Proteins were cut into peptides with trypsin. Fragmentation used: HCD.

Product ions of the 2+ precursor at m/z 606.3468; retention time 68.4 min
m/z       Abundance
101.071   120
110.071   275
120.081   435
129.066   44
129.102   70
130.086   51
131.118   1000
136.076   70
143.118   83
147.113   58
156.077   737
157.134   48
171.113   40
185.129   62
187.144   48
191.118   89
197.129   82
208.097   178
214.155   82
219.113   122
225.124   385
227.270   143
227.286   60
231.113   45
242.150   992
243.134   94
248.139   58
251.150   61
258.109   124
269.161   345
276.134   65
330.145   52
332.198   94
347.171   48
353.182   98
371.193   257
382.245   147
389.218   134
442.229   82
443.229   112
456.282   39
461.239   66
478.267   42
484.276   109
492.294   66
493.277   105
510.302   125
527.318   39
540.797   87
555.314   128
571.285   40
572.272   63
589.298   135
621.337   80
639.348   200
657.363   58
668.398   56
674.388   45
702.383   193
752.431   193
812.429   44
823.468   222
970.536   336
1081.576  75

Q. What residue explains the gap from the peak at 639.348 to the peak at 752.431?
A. The observed gap, 113.083, agrees with the residue mass of leucine or isoleucine (L/I), 113.084.

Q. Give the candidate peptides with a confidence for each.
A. LQFALEQLLH (0.99)

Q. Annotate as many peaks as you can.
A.
m/z 101.07: imm. Q
m/z 110.07: imm. H
m/z 120.08: imm. F
m/z 156.08: y1
m/z 157.13: AL-CO internal
m/z 185.13: AL internal
m/z 191.12: FA-CO internal
m/z 214.16: a2
m/z 219.11: FA internal
m/z 225.12: b2-NH3
m/z 242.15: b2
m/z 243.13: LE internal
m/z 248.14: QF-CO internal
m/z 251.15: y2-H2O
m/z 258.11: EQ internal
m/z 269.16: y2
m/z 276.13: QF internal
m/z 332.20: FAL internal
m/z 347.17: QFA internal
m/z 353.18: LEQ-H2O internal
m/z 371.19: LEQ internal
m/z 382.25: y3
m/z 389.22: b3
m/z 442.23: ALEQ internal
m/z 443.23: b4-NH3
m/z 461.24: FALE internal
m/z 484.28: LEQL internal
m/z 492.29: y4-H2O
m/z 493.28: y4-NH3
m/z 510.30: y4
m/z 540.80: y9-H2O 2+
m/z 621.34: y5-H2O
m/z 639.35: y5
m/z 674.39: a6
m/z 702.38: b6
m/z 752.43: y6
m/z 812.43: b7-H2O
m/z 823.47: y7
m/z 970.54: y8
m/z 1081.58: y9-NH3

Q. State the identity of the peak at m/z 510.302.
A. The peak at m/z 510.302 comes from y4, that is, the last 4 residues (QLLH), charge 1+.

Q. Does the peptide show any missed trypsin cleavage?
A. No missed cleavages.